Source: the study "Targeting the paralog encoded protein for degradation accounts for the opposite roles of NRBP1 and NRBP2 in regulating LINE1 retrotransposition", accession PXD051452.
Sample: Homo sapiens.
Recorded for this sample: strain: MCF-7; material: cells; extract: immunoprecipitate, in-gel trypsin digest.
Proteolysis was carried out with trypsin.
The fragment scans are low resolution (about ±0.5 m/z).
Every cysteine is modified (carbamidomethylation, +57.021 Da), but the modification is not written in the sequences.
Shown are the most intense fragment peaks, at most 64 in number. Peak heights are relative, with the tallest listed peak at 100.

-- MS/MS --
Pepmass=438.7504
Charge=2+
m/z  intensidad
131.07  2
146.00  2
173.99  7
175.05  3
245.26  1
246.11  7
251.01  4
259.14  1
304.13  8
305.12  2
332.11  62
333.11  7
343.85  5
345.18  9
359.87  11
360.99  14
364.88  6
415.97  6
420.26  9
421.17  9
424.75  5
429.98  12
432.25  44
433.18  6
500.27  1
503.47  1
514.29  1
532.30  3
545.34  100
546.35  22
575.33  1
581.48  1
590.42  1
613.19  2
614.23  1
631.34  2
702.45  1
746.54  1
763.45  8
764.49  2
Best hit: LW[Dioxidation]ISVAR
Probability: 0.90
Mods: dioxidation on W2; Molecular formula: C40H65N11O11; Theoretical neutral mass: 875.4865 Da; Backbone bonds with an ion: 5 of 6; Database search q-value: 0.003; Measured neutral mass: 875.486 Da; Order not shown by the fragments: A6-R7
Marked peaks: y2 246.11, y3 345.18, y4 432.25, y5 545.34, y6 763.45, b2 332.11, b4 532.30, b5 631.34, b5-H2O 613.19, a2 304.13, p-H2O^2 429.98, y4+i 433.18, y5+i 546.35, b5-H2O+i 614.23, y6+i 764.49